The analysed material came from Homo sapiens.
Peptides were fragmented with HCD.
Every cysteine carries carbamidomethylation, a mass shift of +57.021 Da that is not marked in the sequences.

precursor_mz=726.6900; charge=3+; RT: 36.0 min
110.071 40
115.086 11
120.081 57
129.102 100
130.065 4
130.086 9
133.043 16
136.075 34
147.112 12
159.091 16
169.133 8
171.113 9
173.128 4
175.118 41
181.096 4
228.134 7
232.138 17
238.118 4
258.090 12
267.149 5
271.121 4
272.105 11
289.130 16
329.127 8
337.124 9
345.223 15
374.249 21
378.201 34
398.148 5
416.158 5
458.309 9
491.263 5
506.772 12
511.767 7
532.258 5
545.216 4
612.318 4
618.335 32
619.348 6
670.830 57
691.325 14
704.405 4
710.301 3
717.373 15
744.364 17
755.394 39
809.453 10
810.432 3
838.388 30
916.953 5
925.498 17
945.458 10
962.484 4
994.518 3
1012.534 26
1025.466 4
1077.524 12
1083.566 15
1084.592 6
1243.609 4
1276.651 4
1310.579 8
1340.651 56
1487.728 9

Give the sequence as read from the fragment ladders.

For precursor m/z 726.6900 and charge 3+: neutral mass 2177.048 Da.

y ladder, read from the C-terminal end, beginning with water plus a proton (19.018):
y1 175.118: +156.100 = R
y2 232.138: +57.020 = G
y3 345.223: +113.085 = L/I
y4 458.309: +113.086 = L/I
y5 618.335: +160.026 = C(+57.02)
y6 755.394: +137.059 = H
y8 925.498: +170.104 = a gap, perhaps A + V, or G + L/I
y9 1012.534: +87.036 = S
y10 1083.566: +71.032 = A
y11 1243.609: +160.043 = C(+57.02)
y12 1340.651: +97.042 = P
y13 1487.728: +147.077 = F
Intact peptide (MH+) less the final y ion: 690.33 = an unassigned stretch

b series | from N-terminus | start H+ (1.007):
b2 289.130: +288.123 = a gap, perhaps C(+57.02) + K
b? 691.325: +402.195 = an unassigned stretch
b? 838.388: +147.063 = F
b? 1310.579: +472.191 = an unassigned stretch

Given the precursor mass, the b ion at 1310.579 and the y ion at 925.498 break bonds that are 57.01 apart: G
Given the precursor mass, the b ion at 1310.579 and the y ion at 755.394 break bonds that are 113.09 apart: L/I

These steps get as far as <288.123><402.195>FPCASGLHCLLGR, leaving the gaps open. L = Leu or Ile.

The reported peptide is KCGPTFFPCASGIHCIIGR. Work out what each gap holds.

288.123: KC[Carbamidomethyl], 288.126 by calculation
402.195: GPTF, 402.190 by calculation
The whole peptide comes to 2177.033 Da, against 2177.048 measured.

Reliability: 90%
Peak labels: Imm-H 110.07 | Imm-F 120.08 | Imm-C(cam) 133.04 | int. GI 171.11 | y1+ 175.12 | y2+ 232.14 | int. PC 258.09 | b2-H2O+ 271.12 | b2-NH3+ 272.11 | b2+ 289.13 | b3-NH3+ 329.13 | y3+ 345.22 | y6++ 378.20 | int. CGPT 416.16 | y4+ 458.31 | y9++ 506.77 | y5+ 618.34 | y12++ 670.83 | b6+ 691.33 | y13++ 744.36 | y6+ 755.39 | b7+ 838.39 | y16++ 916.95 | y8+ 925.50 | y17++ 945.46 | y9-H2O+ 994.52 | y9+ 1012.53 | y18++ 1025.47 | y10+ 1083.57 | y11+ 1243.61 | b12+ 1310.58 | y12+ 1340.65 | y13+ 1487.73